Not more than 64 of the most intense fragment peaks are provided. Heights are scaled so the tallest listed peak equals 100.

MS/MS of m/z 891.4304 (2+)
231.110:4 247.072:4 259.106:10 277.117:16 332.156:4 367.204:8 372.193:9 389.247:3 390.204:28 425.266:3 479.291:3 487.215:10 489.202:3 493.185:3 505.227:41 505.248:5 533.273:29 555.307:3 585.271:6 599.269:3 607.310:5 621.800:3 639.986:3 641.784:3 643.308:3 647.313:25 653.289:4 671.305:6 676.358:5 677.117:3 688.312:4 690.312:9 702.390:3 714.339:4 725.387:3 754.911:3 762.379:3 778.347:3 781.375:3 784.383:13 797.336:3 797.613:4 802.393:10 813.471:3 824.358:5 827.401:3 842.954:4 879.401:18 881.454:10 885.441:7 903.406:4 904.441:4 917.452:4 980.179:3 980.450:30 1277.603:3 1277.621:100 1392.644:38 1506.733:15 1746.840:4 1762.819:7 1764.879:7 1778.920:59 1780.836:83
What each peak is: 533.273 y5 | 647.313 y6 | 778.347 y7 | 879.401 y8 | 980.450 y9 | 1277.621 y12 | 1392.644 y13 | 277.117 b2 | 390.204 b3 | 505.227 b4 | 802.393 b7 | 688.312 y13-NH3^2 | 259.106 b2-H2O | 372.193 b3-H2O | 487.215 b4-H2O | 671.305 b6-H2O | 784.383 b7-H2O
Rank 1: EFIDPSITTMNPAM[Oxidation]AK [high]
Formula: C77H124N18O26S2
Error: +4.9 ppm
Matched intensity: 53%
Cleavages seen: 8 of 15
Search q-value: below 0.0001
From protein: Lysophosphatidic acid:oleoyl-CoA acyltransferase 1 (LOA1, Q06508)
Position in protein: 191-206
Organism: Saccharomyces cerevisiae
Measured neutral mass: 1780.846 Da

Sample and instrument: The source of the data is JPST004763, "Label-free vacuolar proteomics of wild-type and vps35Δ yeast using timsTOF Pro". The sample comes from Saccharomyces cerevisiae. Experimental condition: strain: BY4741; material: isolated vacuoles; genotype: vps35 deletion; time: stationary phase. The digest was prepared with trypsin. Recorded on timsTOF Pro.